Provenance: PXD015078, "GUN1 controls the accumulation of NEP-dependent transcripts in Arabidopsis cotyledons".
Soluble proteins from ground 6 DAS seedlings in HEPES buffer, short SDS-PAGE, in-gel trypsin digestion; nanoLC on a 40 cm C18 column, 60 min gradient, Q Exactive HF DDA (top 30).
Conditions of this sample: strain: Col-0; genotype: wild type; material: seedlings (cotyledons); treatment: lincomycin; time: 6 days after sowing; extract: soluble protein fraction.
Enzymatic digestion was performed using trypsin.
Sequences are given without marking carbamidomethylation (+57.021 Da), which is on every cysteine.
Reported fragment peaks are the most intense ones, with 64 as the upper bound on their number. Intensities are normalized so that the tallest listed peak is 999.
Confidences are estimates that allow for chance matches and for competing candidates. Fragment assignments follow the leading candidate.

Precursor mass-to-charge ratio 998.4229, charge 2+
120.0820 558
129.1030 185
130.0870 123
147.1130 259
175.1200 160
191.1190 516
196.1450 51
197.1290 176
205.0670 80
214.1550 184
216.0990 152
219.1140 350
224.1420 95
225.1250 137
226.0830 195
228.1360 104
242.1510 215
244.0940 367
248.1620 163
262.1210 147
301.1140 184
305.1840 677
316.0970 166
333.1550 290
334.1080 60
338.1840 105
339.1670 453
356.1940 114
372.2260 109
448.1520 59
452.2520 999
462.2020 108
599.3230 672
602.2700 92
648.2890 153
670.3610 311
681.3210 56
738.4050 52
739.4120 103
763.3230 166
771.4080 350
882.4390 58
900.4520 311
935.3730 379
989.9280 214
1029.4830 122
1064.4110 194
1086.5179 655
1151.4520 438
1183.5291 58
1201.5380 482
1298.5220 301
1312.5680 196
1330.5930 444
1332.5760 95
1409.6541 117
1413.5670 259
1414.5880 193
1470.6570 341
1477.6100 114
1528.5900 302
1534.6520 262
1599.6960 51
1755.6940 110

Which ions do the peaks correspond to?
147.1130: y1; 248.1620: y2; 305.1840: y3; 452.2520: y4; 599.3230: y5; 670.3610: y6; 771.4080: y7; 900.4520: y8; 1029.4830: y9; 1086.5179: y10; 1201.5380: y11; 1330.5930: y12; 1477.6100: y13; 1534.6520: y14; 219.1140: b2; 333.1550: b3; 462.2020: b4; 129.1030: y1-H2O; 130.0870: y1-NH3; 882.4390: y8-H2O; 1183.5291: y11-H2O; 1312.5680: y12-H2O; 1470.6570: y14-CH4SO; 1599.6960: y15-CH4SO; 191.1190: a2; 205.0670: internal GM(+15.99); 216.0990: internal NE-CO; 226.0830: internal NE-H2O; 244.0940: internal NE; 262.1210: internal FN; 301.1140: internal NEG; 316.0970: internal EGM(+15.99)-H2O; 334.1080: internal EGM(+15.99); 448.1520: internal NEGM(+15.99); 120.0820: immonium F

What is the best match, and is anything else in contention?
* AFNEGM(+15.99)EDGEETAFFGTK 99%